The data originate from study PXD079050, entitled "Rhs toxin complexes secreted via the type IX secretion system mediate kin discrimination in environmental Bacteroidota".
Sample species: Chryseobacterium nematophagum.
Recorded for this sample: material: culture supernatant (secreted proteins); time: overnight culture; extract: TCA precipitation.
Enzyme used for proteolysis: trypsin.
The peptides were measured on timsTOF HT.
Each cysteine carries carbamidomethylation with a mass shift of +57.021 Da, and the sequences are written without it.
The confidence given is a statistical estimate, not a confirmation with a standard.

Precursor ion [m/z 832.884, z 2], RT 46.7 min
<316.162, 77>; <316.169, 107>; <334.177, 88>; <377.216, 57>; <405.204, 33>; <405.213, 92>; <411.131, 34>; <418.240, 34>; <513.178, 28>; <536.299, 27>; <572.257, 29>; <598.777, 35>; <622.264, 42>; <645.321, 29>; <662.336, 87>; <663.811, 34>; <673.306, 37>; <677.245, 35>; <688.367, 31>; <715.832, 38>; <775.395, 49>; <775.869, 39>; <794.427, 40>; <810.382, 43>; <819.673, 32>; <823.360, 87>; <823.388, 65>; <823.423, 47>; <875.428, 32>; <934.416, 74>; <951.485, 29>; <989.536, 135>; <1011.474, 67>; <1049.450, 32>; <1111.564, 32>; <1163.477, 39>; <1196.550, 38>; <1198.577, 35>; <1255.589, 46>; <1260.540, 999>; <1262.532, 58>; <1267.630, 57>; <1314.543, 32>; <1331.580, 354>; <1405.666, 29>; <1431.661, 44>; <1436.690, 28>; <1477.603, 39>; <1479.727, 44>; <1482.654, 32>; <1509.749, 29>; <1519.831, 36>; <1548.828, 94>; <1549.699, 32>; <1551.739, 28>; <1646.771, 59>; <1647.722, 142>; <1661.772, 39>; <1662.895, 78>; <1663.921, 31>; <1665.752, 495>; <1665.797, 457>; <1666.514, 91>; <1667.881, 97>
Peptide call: FSVAPNDFQSM[Oxidation]MFK
How sure: 60%
Also possible: FSVAPNDFQSMM[Oxidation]FK (40%)
The doubt is over which residue is modified.
Protein match: T9SS C-terminal target domain-containing protein (D1632_17430, A0A3M7L5T4) | Observed mass: 1663.753 Da
Fragment matches for the leading candidate:
- 572.257: y4
- 934.416: y7
- 1049.450: y8
- 1163.477: y9
- 1260.540: y10
- 1331.580: y11
- 715.832: y12^2+
- 334.177: b3
- 405.213: b4
- 622.264: y10-NH3^2+
- 1314.543: y11-NH3
- 316.169: b3-H2O
- 377.216: a4